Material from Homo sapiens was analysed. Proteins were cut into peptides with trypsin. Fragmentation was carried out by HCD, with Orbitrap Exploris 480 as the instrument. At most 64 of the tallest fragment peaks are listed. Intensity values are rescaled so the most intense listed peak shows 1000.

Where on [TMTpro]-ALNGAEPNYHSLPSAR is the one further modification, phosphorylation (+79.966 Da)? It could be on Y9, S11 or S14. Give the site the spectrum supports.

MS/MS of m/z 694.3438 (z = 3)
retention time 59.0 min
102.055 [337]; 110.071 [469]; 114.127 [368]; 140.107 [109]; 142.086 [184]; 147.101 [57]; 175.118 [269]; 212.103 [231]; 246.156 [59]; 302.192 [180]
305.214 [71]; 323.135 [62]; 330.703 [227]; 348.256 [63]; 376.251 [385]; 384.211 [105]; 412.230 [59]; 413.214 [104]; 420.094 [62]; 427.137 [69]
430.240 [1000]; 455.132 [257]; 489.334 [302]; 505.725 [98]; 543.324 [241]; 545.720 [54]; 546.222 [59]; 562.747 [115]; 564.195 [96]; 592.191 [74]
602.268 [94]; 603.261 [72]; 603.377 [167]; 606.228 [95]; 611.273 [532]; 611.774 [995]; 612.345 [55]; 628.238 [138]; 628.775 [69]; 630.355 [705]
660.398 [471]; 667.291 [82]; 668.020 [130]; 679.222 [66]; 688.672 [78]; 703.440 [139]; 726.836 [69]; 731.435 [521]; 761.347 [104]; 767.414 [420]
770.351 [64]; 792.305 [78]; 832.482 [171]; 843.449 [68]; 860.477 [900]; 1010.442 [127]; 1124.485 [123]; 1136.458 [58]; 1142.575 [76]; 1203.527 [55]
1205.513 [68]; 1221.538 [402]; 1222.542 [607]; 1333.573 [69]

Compatible with y7²⁺ at 384.211, y6 at 630.355 and y7 at 767.414: Y9. Not compatible: S11. The ion evidence from y4 at 430.240, y6 at 630.355 and y7 at 767.414 matches a modified Y9 and not a modification on S14. Modified at Y9: [TMTpro]-ALNGAEPNY[Phospho]HSLPSAR.

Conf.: 99%
Identified fragments:
y4: 430.240
b6: 860.477
y6: 630.355
y10²⁺: 611.273
b5: 731.435
b4: 660.398
immonium H: 110.071
y7: 767.414
y10: 1221.538
b1: 376.251
immonium E: 102.055
b2: 489.334
y1: 175.118
int(PNY[Phospho]): 455.132
y5: 543.324
int(PN): 212.103
a6: 832.482
b3: 603.377
a5: 703.440
y8: 1010.442
y9: 1124.485
y9²⁺: 562.747
y7²⁺: 384.211
y4-NH3: 413.214
y8²⁺: 505.725
y10-H2O²⁺: 602.268
int(PNY[Phospho]HSL): 792.305
prec-NH3³⁺: 688.672
int(PNY[Phospho]H): 592.191
intact tag: 305.214
b6-NH3: 843.449
int(PNY[Phospho]HS): 679.222
a1: 348.256
y4-H2O: 412.230
y2: 246.156
y6-H2O: 612.345
y10-H2O: 1203.527